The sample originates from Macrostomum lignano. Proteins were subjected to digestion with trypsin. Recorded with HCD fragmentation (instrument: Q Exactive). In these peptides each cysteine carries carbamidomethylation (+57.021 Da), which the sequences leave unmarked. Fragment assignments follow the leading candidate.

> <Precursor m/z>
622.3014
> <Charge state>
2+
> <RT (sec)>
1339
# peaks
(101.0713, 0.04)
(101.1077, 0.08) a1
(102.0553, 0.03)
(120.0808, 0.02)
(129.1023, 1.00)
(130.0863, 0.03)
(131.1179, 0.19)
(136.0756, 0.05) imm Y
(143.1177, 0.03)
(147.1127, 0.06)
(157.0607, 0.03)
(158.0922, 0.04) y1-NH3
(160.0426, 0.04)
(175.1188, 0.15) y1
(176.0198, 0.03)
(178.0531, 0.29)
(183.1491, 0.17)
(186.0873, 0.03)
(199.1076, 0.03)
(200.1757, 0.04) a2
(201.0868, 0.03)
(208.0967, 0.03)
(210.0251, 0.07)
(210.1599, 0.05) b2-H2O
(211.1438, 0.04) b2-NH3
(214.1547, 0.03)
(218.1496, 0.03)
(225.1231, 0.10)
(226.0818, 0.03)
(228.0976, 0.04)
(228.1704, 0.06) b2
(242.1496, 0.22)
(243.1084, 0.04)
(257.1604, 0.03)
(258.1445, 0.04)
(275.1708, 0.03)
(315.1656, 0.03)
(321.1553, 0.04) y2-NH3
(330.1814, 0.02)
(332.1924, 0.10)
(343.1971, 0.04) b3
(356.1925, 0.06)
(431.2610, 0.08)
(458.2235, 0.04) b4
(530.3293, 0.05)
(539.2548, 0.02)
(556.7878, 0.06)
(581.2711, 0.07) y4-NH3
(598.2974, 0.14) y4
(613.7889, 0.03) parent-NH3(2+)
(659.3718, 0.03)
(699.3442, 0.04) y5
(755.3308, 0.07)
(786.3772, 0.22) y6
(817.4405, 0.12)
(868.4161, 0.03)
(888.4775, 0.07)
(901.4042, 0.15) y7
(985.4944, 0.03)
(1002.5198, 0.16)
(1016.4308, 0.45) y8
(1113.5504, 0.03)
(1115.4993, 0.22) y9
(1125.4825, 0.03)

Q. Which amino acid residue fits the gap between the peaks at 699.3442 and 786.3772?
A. The gap equals 87.0330 and corresponds to serine (S), which has a residue mass of 87.0320.

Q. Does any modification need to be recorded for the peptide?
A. No, none.

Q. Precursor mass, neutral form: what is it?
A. Applying (m/z − 1.00728) × 2 yields 1242.588 Da.

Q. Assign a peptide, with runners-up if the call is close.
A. KVDDSTPYYR
Confidence: confident, 99%
Probable co-eluting peptide: IQNAGTEVVNAK [z=2] - 147.11 y1, 218.15 y2, 242.15 b2, 332.19 y3, 356.19 b3, 431.26 y4, 530.33 y5, 659.37 y6, 817.44 y8, 888.48 y9, 1002.52 y10